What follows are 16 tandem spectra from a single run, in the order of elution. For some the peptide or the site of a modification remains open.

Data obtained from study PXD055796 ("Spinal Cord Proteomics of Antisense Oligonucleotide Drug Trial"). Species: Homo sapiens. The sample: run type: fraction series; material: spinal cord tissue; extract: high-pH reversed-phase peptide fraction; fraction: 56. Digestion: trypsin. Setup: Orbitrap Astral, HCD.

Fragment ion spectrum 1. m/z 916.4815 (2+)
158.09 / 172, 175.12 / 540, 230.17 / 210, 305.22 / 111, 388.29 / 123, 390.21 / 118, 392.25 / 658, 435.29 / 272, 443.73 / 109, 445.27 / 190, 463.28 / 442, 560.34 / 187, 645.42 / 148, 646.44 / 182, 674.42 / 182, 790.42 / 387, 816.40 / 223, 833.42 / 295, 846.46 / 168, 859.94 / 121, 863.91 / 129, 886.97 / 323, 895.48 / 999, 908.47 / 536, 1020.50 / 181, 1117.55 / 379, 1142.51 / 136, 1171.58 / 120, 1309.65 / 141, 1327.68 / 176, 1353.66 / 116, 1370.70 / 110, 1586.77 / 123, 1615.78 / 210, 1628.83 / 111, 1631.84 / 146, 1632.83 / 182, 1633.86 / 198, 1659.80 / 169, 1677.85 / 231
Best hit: (tmtpro)-SAPLPNDSQAR(cit)SGAR
Reliability: about even
Other possibilities: (tmtpro)-SAPLPNDSQ(deam)ARSGAR (less likely)
Too few site-determining ions to place the modification firmly.
Peak assignments for the first candidate: y1-NH3 = 158.09, y1 = 175.12, y4 = 390.21, b1 = 392.25, a2 = 435.29, b2-H2O = 445.27, b2 = 463.28, b3 = 560.34, y8-NH3 = 816.40, y8 = 833.42, y11-NH3 = 1142.51

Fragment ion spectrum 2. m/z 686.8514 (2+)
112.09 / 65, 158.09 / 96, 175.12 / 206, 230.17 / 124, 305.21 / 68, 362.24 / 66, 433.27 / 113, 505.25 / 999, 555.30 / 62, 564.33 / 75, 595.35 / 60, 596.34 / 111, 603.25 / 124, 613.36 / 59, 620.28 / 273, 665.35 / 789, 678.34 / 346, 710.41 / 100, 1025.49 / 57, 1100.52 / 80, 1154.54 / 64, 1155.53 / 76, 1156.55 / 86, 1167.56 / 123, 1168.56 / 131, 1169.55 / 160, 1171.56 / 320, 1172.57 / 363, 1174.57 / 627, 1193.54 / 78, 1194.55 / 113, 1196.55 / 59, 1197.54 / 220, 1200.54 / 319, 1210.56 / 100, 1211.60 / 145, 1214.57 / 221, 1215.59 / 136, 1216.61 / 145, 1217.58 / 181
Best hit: (tmtpro)-GAYR(cit)DC(cam)LGR
Reliability: highly likely
Peak assignments: immonium R-NH3 = 112.09, y1-NH3 = 158.09, y1 = 175.12, whole tag = 305.21, b1 = 362.24, b2 = 433.27, y4 = 505.25, b3 = 596.34, y5-NH3 = 603.25, y5 = 620.28, p-NH3++ = 678.34

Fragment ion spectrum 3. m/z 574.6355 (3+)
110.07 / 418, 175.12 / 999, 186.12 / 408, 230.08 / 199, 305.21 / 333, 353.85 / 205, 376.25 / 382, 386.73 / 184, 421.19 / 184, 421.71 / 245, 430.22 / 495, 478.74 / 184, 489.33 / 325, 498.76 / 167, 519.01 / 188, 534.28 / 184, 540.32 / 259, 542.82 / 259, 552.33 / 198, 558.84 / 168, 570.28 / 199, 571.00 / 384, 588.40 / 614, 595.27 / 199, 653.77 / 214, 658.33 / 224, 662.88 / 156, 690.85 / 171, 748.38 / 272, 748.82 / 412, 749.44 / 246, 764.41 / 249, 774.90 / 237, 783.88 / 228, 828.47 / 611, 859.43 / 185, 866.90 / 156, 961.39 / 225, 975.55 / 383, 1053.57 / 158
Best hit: (tmtpro)-ALVC(cam)DNVEDARR
Reliability: more likely than not
Peak assignments: y1 = 175.12, whole tag = 305.21, b1 = 376.25, y7-NH3++ = 421.71, y7++ = 430.22, b2 = 489.33, b3 = 588.40, y7 = 859.43

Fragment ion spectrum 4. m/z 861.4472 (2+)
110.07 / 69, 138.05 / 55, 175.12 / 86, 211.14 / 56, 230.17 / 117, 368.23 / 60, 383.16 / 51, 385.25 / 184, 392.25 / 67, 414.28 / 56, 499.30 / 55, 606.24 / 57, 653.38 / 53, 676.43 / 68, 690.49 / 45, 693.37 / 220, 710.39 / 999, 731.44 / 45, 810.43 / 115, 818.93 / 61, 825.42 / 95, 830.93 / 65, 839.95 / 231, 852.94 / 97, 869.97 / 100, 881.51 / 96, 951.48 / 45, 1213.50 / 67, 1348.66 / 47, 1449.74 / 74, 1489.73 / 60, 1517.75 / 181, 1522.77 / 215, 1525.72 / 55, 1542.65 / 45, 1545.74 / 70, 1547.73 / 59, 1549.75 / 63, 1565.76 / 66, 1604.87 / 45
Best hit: (tmtpro)-SQ(deam)GYRDGPGNPLR
Reliability: about even
Other possibilities: (tmtpro)-SQGYR(cit)DGPGNPLR (less likely)
Too few site-determining ions to place the modification firmly.
Peak assignments for the first candidate: y1 = 175.12, y3-NH3 = 368.23, y3 = 385.25, b1 = 392.25, y4 = 499.30, y6 = 653.38, y7-NH3 = 693.37, y7 = 710.39, y8 = 825.42, p-NH3++ = 852.94

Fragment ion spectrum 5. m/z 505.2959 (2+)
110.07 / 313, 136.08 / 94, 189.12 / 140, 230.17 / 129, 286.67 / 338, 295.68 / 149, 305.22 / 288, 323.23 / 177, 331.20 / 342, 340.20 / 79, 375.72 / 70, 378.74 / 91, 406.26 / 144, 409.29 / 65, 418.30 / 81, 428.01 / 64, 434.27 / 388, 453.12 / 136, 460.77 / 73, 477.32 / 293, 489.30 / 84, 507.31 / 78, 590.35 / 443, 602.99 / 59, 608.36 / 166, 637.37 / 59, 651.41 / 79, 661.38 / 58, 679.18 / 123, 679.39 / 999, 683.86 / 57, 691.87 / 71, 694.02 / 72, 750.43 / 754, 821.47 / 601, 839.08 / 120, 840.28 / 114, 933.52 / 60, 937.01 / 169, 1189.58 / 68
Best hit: (tmtpro)-TTTAAAVA
Reliability: almost certain
Peak assignments: y2 = 189.12, whole tag = 305.22, y4 = 331.20, b1 = 406.26, b2-H2O = 489.30, b2 = 507.31, b3-H2O = 590.35, b3 = 608.36, b4-H2O = 661.38, b4 = 679.39, b5 = 750.43, b6 = 821.47

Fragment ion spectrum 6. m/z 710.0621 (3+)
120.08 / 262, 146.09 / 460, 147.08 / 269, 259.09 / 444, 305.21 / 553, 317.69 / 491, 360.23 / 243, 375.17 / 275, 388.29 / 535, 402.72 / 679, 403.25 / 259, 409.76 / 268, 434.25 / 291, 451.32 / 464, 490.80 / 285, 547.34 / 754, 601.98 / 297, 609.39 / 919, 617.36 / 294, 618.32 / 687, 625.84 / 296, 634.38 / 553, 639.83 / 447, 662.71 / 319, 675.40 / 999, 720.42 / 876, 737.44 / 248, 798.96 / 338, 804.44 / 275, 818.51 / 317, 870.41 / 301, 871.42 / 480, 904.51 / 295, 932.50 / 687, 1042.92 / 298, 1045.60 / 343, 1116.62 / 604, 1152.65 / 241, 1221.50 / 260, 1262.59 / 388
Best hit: no confident match

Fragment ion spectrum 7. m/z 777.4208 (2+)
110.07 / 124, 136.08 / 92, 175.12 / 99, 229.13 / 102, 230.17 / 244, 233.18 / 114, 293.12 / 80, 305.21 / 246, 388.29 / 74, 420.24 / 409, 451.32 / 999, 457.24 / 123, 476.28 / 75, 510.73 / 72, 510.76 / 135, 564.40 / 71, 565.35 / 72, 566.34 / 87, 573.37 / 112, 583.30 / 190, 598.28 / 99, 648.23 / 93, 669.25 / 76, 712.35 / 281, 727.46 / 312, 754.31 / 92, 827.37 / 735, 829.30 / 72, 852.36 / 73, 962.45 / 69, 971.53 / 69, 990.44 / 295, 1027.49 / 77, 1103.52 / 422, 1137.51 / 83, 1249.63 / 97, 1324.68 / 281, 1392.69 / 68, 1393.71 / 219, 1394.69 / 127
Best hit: (tmtpro)-DYEDYIK(tmtpro)
Reliability: almost certain
Peak assignments: immonium Y = 136.08, whole tag = 305.21, b1 = 420.24, y1 = 451.32, y2 = 564.40, b2 = 583.30, b3 = 712.35, y3 = 727.46, b4 = 827.37, y5 = 971.53, b5 = 990.44, b6 = 1103.52

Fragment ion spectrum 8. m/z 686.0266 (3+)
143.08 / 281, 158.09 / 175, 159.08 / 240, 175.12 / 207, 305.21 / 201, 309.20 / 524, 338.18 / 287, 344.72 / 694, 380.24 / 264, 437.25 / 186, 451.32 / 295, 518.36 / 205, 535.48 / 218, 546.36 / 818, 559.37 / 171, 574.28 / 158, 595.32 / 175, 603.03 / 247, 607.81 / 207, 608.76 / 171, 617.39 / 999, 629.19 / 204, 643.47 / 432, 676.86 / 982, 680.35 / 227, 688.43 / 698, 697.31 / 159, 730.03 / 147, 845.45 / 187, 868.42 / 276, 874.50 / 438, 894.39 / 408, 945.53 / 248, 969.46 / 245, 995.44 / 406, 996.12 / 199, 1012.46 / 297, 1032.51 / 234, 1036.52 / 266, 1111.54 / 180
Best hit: (tmtpro)-LGAAAADAVTGR(cit)TEEYR
Reliability: highly likely
Peak assignments: internal AA = 143.08, y1-NH3 = 158.09, internal TG = 159.08, y1 = 175.12, whole tag = 305.21, y2 = 338.18, a3 = 518.36, b3 = 546.36, b4 = 617.39, p-NH3+++ = 680.35, b5 = 688.43, y5 = 697.31, b7 = 874.50, y7-NH3 = 894.39, b8 = 945.53, y8-NH3 = 995.44, y8 = 1012.46, y9 = 1111.54

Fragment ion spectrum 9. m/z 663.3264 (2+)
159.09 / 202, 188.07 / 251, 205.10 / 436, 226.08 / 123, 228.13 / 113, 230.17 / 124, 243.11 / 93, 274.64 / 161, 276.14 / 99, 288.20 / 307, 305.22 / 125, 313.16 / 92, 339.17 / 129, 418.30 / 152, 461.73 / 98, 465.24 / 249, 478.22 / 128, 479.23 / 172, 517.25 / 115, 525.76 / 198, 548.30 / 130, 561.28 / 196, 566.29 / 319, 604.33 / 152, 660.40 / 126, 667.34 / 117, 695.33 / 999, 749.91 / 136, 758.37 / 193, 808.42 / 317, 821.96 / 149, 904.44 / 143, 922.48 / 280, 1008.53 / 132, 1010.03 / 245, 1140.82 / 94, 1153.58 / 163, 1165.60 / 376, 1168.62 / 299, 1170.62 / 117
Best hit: (tmtpro)-C(cam)TELNQAW
Reliability: almost certain
Peak assignments: immonium W = 159.09, y1 = 205.10, y2 = 276.14, whole tag = 305.22, b1 = 465.24, b2 = 566.29, a3 = 667.34, b3 = 695.33, b4 = 808.42, b5-H2O = 904.44

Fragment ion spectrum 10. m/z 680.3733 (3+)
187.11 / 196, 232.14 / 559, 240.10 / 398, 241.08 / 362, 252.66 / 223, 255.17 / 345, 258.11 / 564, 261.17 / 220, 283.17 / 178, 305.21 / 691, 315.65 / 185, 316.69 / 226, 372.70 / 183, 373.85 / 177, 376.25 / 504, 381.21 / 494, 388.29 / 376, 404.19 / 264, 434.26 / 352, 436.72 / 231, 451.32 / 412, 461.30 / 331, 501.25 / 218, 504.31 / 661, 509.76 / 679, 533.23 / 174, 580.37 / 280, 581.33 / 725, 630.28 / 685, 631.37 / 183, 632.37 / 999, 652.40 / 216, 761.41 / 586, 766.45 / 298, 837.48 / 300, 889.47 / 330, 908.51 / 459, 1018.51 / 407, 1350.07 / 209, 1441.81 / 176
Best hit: (tmtpro)-AQQEQELAAD(-h2o)AFK(tmtpro)
Reliability: more likely than not
Peak assignments: internal AAD(-h2o) = 240.10, whole tag = 305.21, b1 = 376.25, y1 = 451.32, b2 = 504.31, y2-H2O = 580.37, b3 = 632.37, y3-NH3 = 652.40, b4 = 761.41, y4 = 766.45, y5 = 837.48, b5 = 889.47, y6 = 908.51, b6 = 1018.51

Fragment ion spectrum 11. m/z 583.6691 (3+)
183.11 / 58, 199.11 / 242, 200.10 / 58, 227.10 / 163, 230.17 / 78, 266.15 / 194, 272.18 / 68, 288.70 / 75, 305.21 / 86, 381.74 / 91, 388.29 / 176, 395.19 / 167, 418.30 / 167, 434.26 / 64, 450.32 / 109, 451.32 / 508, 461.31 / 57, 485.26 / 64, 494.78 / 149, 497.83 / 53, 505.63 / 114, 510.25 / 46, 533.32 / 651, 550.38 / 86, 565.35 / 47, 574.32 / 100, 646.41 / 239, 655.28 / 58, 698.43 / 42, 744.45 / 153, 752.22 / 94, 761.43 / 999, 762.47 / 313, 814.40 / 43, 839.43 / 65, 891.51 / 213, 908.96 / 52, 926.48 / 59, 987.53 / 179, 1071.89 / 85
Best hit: (tmtpro)-IDIDPEET(-h2o)VK(tmtpro)
Reliability: about even
Other possibilities: (tmtpro)-IDIDPEE(-h2o)TVK(tmtpro) (less likely)
Too few site-determining ions to place the modification firmly.
Peak assignments for the first candidate: internal T(-h2o)V = 183.11, internal PE-CO = 199.11, internal PE = 227.10, whole tag = 305.21, y4++ = 381.74, b1 = 418.30, y1 = 451.32, y6++ = 494.78, b2 = 533.32, y2 = 550.38, b3 = 646.41, y4-H2O = 744.45, b4 = 761.43, y4 = 762.47, y5 = 891.51, b6 = 987.53

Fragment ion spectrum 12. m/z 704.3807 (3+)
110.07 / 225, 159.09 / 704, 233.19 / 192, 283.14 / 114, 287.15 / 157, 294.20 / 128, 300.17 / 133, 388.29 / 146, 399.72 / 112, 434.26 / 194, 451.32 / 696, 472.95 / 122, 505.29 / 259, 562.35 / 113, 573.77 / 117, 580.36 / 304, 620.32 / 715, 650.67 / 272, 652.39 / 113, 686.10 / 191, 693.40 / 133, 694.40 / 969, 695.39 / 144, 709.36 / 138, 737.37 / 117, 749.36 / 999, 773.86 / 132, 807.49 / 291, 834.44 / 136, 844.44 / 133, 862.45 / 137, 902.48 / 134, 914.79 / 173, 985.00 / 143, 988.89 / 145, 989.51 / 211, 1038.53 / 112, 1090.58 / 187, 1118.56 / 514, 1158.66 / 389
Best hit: (tmtpro)-EAN(deam)ELQQWINEK(tmtpro)
Reliability: almost certain
Peak assignments: immonium W = 159.09, internal WI = 300.17, b1 = 434.26, y1 = 451.32, b2 = 505.29, y2-H2O = 562.35, y2 = 580.36, b3 = 620.32, y3 = 694.40, b4 = 749.36, y4 = 807.49, b5-H2O = 844.44, b5 = 862.45, a7 = 1090.58, b7 = 1118.56

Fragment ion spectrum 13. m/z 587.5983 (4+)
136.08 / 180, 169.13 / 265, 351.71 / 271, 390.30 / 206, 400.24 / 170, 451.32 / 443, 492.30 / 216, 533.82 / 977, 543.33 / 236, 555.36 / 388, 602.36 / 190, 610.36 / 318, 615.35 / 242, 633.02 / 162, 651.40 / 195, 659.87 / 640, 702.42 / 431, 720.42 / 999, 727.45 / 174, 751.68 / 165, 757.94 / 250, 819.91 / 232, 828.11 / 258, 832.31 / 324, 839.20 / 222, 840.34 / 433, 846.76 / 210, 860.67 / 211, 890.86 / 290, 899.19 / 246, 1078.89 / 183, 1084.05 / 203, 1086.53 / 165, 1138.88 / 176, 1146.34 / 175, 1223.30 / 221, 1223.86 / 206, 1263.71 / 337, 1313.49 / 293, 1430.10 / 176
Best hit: (tmtpro)-IHFPLATYAPVIS(-h2o)AEK(tmtpro)
Reliability: highly likely
Peak assignments: immonium Y = 136.08, b3++ = 351.71, a1 = 390.30, b4++ = 400.24, y1 = 451.32, b6++ = 492.30, b7-H2O++ = 533.82, b2 = 555.36, b8-H2O++ = 615.35, y3 = 651.40, b9++ = 659.87, b3 = 702.42, y4 = 720.42, b11++ = 757.94, y9 = 1263.71

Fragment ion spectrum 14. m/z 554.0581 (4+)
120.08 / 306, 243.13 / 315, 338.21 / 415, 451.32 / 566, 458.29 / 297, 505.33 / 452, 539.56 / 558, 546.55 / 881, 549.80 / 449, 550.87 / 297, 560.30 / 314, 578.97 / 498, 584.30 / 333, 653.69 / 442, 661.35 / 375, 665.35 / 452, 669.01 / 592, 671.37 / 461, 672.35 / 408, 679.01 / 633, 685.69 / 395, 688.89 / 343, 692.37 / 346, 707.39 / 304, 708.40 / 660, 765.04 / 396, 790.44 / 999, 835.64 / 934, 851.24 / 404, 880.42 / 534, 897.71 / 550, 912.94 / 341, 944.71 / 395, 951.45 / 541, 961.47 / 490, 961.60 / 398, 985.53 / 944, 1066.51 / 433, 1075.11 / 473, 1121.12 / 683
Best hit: (tmtpro)-LSSDEDLEIIVDQ(deam)K(tmtpro)
Reliability: less likely
Other possibilities: (tmtpro)-LSSDEDLEIIVDQK(tmtpro) as its M+1 isotope (less likely)
Deamidation and a 13C precursor both add about 1 Da.
Peak assignments for the first candidate: y1 = 451.32, b2 = 505.33, p-NH3++++ = 549.80, b4 = 707.39, b6 = 951.45

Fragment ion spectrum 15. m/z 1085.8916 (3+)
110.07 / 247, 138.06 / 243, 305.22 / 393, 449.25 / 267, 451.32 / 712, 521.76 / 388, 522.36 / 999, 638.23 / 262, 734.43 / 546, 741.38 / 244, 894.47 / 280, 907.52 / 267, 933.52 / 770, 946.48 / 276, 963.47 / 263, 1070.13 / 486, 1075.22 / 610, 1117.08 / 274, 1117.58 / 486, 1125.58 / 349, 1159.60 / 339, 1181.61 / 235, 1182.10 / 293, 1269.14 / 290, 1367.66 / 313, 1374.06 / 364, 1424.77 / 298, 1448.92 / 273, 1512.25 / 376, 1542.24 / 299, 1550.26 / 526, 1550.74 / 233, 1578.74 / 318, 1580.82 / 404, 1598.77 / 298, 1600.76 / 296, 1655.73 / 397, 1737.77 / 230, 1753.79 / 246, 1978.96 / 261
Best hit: (tmtpro)-LEGDLTGPSVGVEVPDVELEC(cam)PDAK(tmtpro) and a sodium ion in place of a proton (+21.982 Da), position not fixed by the fragments
Reliability: about even
Peak assignments: whole tag = 305.22, y1 = 451.32, y2 = 522.36, y4 = 734.43, y5 = 894.47, b6 = 933.52, y14++ = 963.47, y21++ = 1269.14, b13 = 1580.82

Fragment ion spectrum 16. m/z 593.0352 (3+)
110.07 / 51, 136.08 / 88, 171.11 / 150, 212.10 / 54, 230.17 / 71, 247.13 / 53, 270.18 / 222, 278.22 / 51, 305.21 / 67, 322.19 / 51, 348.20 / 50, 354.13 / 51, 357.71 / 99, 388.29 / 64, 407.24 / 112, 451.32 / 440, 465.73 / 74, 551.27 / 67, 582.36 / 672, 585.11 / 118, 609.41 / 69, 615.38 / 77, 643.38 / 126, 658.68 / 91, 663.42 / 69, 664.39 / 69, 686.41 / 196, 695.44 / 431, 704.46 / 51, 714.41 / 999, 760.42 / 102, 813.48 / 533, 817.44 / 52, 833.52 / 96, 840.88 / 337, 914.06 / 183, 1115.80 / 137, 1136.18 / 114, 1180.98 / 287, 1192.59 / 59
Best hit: (tmtpro)-AD(-h2o)GLAVIGVLMK(tmtpro)
Reliability: highly likely
Peak assignments: internal GL = 171.11, internal VIG = 270.18, whole tag = 305.21, y1 = 451.32, y2 = 582.36, a4 = 615.38, b4 = 643.38, a5 = 686.41, y3 = 695.44, b5 = 714.41, b6 = 813.48